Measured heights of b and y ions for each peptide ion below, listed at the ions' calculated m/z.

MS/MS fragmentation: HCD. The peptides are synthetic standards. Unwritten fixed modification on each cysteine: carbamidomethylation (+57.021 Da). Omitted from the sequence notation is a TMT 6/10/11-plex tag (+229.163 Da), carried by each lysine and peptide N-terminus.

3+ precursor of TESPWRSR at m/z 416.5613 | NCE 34
175.119 24 y1
209.630 1 y3++
262.151 17 y2
331.218 13 b1
351.196 10 y5++
394.712 76 y6++
418.252 4 y3
459.233 7 y7++
460.260 64 b2
493.766 14 b6++
537.282 13 b7++
547.292 100 b3
701.384 2 y5
830.425 2 b5

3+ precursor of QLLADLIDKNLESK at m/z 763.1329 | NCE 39
358.229 62 b1
376.276 13 y1
463.308 30 y2
471.313 38 b2
584.397 28 b3
588.871 100 y6++
592.350 16 y3
646.385 12 y7++
655.434 11 b4
702.927 6 y8++
705.434 10 y4
734.961 7 b9++
759.469 38 y9++
770.461 43 b5
791.982 12 b10++
816.982 7 y10++
819.477 10 y5
848.524 5 b11++
852.501 13 y11++
883.545 9 b6
909.043 14 y12++
913.045 8 b12++
956.561 3 b13++
965.585 16 y13++
996.629 5 b7
1111.656 14 b8
1176.735 3 y6
1291.762 2 y7

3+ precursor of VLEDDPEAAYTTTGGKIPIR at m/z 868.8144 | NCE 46
175.119 24 y1
288.203 2 y2
329.239 52 b1
385.256 23 y3
442.323 25 b2
485.324 1 y7++
498.340 6 y4
571.365 19 b3
636.896 1 y10++
686.392 28 b4
801.419 100 b5
898.472 2 b6
912.619 1 y6
969.641 5 y7
1027.515 7 b7
1098.552 4 b8
1169.589 2 b9
1171.736 4 y9
1272.784 4 y10
1435.847 2 y11
1506.884 1 y12

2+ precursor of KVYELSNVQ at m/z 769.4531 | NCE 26
147.076 12 y1
246.145 8 y2
447.220 2 y4
489.805 15 b4++
546.347 12 b5++
560.304 1 y5
587.428 5 b1
589.863 21 b6++
646.884 91 b7++
686.497 4 b2
696.419 100 b8++
849.560 4 b3
978.602 8 b4
1091.687 9 b5
1178.719 8 b6
1292.761 15 b7
1391.830 7 b8

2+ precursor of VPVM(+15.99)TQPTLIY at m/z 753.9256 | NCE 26
182.081 2 y1
295.165 7 y2
329.239 6 b1
525.360 4 b3
606.350 10 y5
672.395 26 b4
773.443 7 b5
901.501 100 b6
998.554 4 b7
1099.602 12 b8
1212.686 24 b9

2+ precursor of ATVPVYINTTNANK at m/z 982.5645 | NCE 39
301.207 31 b1
376.276 18 y1
402.255 100 b2
490.319 17 y2
501.323 65 b3
561.356 13 y3
598.376 4 b4
675.399 13 y4
697.445 13 b5
732.406 1 y11++
776.446 10 y5
860.508 13 b6
877.494 9 y6
973.592 5 b7
991.537 14 y7
1087.635 4 b8
1104.621 7 y8
1188.683 1 b9
1267.684 7 y9
1366.753 2 y10
1463.806 15 y11

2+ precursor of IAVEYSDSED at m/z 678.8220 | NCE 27
263.087 16 y2
343.254 5 b1
350.119 10 y3
414.291 8 b2
513.360 36 b3
642.402 100 b4
805.466 72 b5
892.498 42 b6
1007.525 57 b7
1094.557 30 b8

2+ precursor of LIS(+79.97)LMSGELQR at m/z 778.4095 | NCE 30
175.119 59 y1
303.178 13 y2
343.254 100 b1
416.262 62 y3
456.338 66 b2
602.326 15 y5
689.358 46 y6
820.398 50 y7
867.461 18 b5
933.482 80 y8
1100.481 21 y9
1140.557 25 b8
1253.641 15 b9
1381.700 12 b10

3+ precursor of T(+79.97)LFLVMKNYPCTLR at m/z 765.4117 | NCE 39
175.119 100 y1
288.203 14 y2
389.251 9 y3
411.184 34 b1
549.281 6 y4
640.853 23 y8++
646.334 60 y5
706.373 45 y9++
743.419 16 b8++
755.907 43 y10++
809.397 24 y6
812.449 45 y11++
883.489 8 b5
885.983 49 y12++
923.440 32 y7
942.526 54 y13++

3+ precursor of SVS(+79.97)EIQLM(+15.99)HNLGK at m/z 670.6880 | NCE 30
317.202 8 b1
376.276 24 y1
399.245 88 y5++
416.271 7 b2
433.297 100 y2
472.763 24 y6++
529.305 20 y7++
546.381 73 y3
593.334 14 y8++
660.424 92 y4
675.820 9 b9++
712.312 8 b4
714.398 4 y10++
732.841 17 b10++
789.383 6 b11++
797.483 38 y5
825.396 14 b5
944.518 5 y6
953.454 13 b6
1066.538 7 b7
1213.574 5 b8

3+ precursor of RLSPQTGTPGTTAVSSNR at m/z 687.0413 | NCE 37
175.119 21 y1
193.639 4 b1++
289.162 3 y2
293.697 7 b3++
342.224 3 b4++
376.194 5 y3
386.271 5 b1
406.253 22 b5++
456.777 10 b6++
463.226 20 y4
485.288 50 b7++
495.254 16 y10++
499.355 2 b2
535.811 39 b8++
545.778 2 y11++
562.294 24 y5
584.338 2 b9++
586.387 5 b3
612.849 8 b10++
633.331 31 y6
663.372 5 b11++
713.896 8 b12++
734.379 32 y7
749.415 7 b13++
798.949 2 b14++
811.499 9 b5
835.427 19 y8
892.448 45 y9
912.546 3 b6
943.003 3 b17++
969.568 13 b7
989.501 100 y10
1070.616 20 b8
1090.549 6 y11
1147.570 12 y12
1248.618 8 y13
1473.729 2 y15

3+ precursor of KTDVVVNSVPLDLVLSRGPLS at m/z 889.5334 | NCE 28
316.187 2 y3
373.208 3 y4
402.255 14 b3++
451.789 5 b4++
501.323 19 b5++
529.309 4 y5
550.858 26 b6++
607.879 20 b7++
616.341 7 y6
633.874 26 y12++
651.395 60 b8++
683.409 6 y13++
700.929 100 b9++
729.425 10 y7
749.456 2 b10++
805.998 3 b11++
828.494 8 y8
863.511 13 b12++
920.053 4 b13++
941.578 7 y9
969.587 4 b14++
1001.640 3 b5
1026.130 3 b15++
1056.605 6 y10
1100.708 3 b6
1147.696 2 b17++
1169.689 3 y11
1176.207 2 b18++
1266.742 84 y12
1301.783 3 b8
1365.810 2 y13
1400.851 11 b9
1452.842 3 y14
1566.885 3 y15

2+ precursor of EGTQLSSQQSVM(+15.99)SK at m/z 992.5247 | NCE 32
359.213 60 b1
376.276 60 y1
463.308 60 y2
517.282 40 b3
610.343 40 y3
645.341 80 b4
758.425 100 b5
796.444 40 y5
845.457 60 b6
924.502 20 y6
932.489 40 b7
1060.547 40 b8
1139.593 20 y8
1188.606 40 b9
1226.625 40 y9
1275.638 60 b10
1374.706 40 b11

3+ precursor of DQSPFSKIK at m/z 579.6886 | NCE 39
345.197 100 b1
376.276 96 y1
423.812 12 y3++
467.328 19 y4++
473.256 54 b2
489.360 39 y2
540.863 7 y5++
560.288 62 b3
589.389 77 y6++
624.853 25 b7++
632.905 24 y7++
681.395 12 b8++
696.934 27 y8++
804.409 12 b5
891.441 7 b6
933.650 9 y4
1080.718 3 y5
1177.771 5 y6